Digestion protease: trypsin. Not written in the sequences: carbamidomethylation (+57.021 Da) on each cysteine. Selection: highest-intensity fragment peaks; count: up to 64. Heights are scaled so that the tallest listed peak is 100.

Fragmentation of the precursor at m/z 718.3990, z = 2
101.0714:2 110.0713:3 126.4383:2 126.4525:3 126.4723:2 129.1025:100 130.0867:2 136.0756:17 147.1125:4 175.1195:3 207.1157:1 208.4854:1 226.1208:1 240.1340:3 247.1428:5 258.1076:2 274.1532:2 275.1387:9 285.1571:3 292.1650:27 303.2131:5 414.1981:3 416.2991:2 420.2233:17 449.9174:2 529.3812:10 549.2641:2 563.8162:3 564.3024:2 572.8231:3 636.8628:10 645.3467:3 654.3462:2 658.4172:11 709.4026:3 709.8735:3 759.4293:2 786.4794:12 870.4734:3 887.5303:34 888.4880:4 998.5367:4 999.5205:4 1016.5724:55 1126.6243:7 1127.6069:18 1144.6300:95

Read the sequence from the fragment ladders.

The precursor has m/z 718.3990 and charge 2+, which gives a neutral mass of 1434.783 Da.

In the y series, reading runs from the C-terminus and begins at water plus a proton (19.018):
y1 147.1125: +128.0947 = K
y2 303.2131: +156.1006 = R
y3 416.2991: +113.0860 = L/I
y4 529.3812: +113.0821 = L/I
y5 658.4172: +129.0360 = E
y6 786.4794: +128.0622 = Q
y7 887.5303: +101.0509 = T
y8 1016.5724: +129.0421 = E
y9 1144.6300: +128.0576 = Q
What remains between the final y ion and the whole peptide (MH+)? 291.16 = perhaps K + Y (order unknown)

Series: b; read from: N-terminus; start: a proton (1.007):
b2 292.1650: +291.1577 = perhaps K + Y (order unknown)
b3 420.2233: +128.0583 = Q
b4 549.2641: +129.0408 = E

Reading, N- to C-terminus: (291.1577 Da)QETQELLRK (unresolved stretches are given as masses). L stands for leucine or isoleucine, which have the same mass.

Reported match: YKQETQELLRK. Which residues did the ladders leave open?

291.1577: YK, 291.158 by calculation
Its calculated mass is 1434.783 Da, and the precursor gives 1434.783.

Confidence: high
Fragment assignments:
129.1025	y1-H2O
1144.6300	y9
1016.5724	y8
887.5303	y7
292.1650	b2
1127.6069	y9-NH3
136.0756	imm Y
420.2233	b3
786.4794	y6
658.4172	y5
636.8628	y10++
529.3812	y4
275.1387	b2-NH3
1126.6243	y9-H2O
303.2131	y2
147.1125	y1
572.8231	y9++
563.8162	y9-H2O++
645.3467	b10++
549.2641	b4
416.2991	y3
564.3024	y9-NH3++
274.1532	b2-H2O
258.1076	int(QE)
130.0867	y1-NH3
101.0714	imm Q